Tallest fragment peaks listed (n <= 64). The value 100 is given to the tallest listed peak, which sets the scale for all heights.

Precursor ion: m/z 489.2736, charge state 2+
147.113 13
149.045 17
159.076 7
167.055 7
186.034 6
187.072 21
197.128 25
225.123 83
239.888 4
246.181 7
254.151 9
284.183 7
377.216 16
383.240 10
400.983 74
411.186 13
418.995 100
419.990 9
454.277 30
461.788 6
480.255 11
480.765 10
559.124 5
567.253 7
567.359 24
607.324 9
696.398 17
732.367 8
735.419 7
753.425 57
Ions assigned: y_1 = 147.11; y_2 = 246.18; y_3 = 383.24; y_4 = 454.28; y_5 = 567.36; y_5 2+ = 284.18; y_6 = 696.40; y_7 = 753.43; y_7 2+ = 377.22; b_2 = 225.12; b_4 = 411.19; b_7 = 732.37; y_7-H2O = 735.42; a_2 = 197.13; a_3 = 254.15; precursor-NH3 2+ = 480.77; internal GE-CO = 159.08; internal GE = 187.07
Proposed peptide: LQ(-nh3)GEIAHVK, 75%; or none of these, 25%
Measured neutral mass: 976.533 Da

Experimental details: Sample source (organism): Homo sapiens. Recorded for this sample: strain: HUVEC; material: endothelial cell lysate; extract: EZH2 immunoprecipitate; treatment: GSNO; dose: 100 µM. Digestion was done with trypsin. Note that the data were acquired on Orbitrap Exploris 240 with HCD fragmentation.